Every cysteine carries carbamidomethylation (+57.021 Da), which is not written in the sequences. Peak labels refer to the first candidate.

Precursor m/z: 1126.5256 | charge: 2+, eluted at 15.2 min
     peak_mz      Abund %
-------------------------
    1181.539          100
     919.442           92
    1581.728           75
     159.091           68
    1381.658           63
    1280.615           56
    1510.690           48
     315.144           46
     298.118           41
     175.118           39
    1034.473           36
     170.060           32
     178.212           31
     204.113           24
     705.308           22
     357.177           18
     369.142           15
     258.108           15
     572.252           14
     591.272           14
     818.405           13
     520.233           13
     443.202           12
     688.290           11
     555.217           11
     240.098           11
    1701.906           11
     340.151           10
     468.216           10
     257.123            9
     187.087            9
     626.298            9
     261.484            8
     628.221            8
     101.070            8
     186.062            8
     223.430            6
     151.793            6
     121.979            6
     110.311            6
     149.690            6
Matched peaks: 175.118: y1, 520.233: y4, 591.272: y5, 705.308: y6, 818.405: y7, 919.442: y8, 1034.473: y9, 1181.539: y10, 1280.615: y11, 1381.658: y12, 1510.690: y13, 1581.728: y14, 315.144: b2, 443.202: b3, 572.252: b4, 688.290: y6-NH3, 298.118: b2-NH3, 555.217: b4-NH3, 240.098: QE-H2O internal, 257.123: QQ internal, 258.108: QE internal, 357.177: QEV internal, 101.070: immonium Q, 159.091: immonium W
Top hit: WQQEVAETVFDTINAETDR, probability 0.99
Theoretical neutral mass: 2251.0393 Da | Mass error: -1.2 ppm | Explained intensity: 80% | Bond coverage: 15 of 18 | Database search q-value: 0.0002 | Precursor neutral mass: 2251.037 Da | Order taken from the database: W1-Q2, E16-D18

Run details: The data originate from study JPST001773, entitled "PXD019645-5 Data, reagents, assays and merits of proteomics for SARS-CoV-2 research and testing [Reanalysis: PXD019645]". The sample was digested using trypsin. The instrument in this experiment was Orbitrap Fusion Lumos.